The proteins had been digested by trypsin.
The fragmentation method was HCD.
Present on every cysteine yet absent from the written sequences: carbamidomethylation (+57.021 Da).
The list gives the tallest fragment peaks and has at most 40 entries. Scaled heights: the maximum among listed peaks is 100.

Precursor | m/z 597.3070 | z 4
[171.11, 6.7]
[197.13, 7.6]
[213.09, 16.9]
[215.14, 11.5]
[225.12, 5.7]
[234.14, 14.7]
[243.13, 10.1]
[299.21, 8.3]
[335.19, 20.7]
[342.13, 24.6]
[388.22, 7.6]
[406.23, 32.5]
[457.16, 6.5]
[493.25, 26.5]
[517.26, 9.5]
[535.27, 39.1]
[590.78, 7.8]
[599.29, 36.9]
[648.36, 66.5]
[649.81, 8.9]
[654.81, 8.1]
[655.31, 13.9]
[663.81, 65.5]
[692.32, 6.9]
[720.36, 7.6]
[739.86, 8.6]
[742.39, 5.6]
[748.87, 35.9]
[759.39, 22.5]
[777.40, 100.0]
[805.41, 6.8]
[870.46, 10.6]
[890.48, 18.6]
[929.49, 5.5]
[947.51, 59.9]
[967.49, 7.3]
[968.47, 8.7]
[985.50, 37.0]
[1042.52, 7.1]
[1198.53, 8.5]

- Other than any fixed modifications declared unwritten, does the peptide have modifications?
  Nope.

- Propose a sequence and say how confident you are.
  KAVKEEGQDPDEIGIELEATSK - 0.99

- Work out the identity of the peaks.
  171.11 -> internal AV, 213.09 -> internal DP, 215.14 -> internal EI-CO, 225.12 -> internal EI-H2O, 234.14 -> y_2, 243.13 -> internal EI, 299.21 -> b_3, 335.19 -> y_3, 342.13 -> internal PDE, 388.22 -> y_4-H2O, 406.23 -> y_4, 457.16 -> internal DPDE, 493.25 -> b_9 2+, 517.26 -> y_5-H2O, 535.27 -> y_5, 590.78 -> b_11-NH3 2+, 599.29 -> b_11 2+, 648.36 -> y_6, 654.81 -> b_12-H2O 2+, 655.31 -> b_12-NH3 2+, 663.81 -> b_12 2+, 720.36 -> b_13 2+, 739.86 -> b_14-H2O 2+, 748.87 -> b_14 2+, 759.39 -> y_7-H2O, 777.40 -> y_7, 805.41 -> b_15 2+, 870.46 -> b_8, 890.48 -> y_8, 929.49 -> y_9-H2O, 947.51 -> y_9, 967.49 -> b_9-H2O, 968.47 -> b_9-NH3, 985.50 -> b_9

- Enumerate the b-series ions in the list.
  b3, b8, b9, b11, b12, b13, b14 and b15.

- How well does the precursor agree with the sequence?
  A theoretical m/z of 597.3051 puts the error at +3.3 ppm.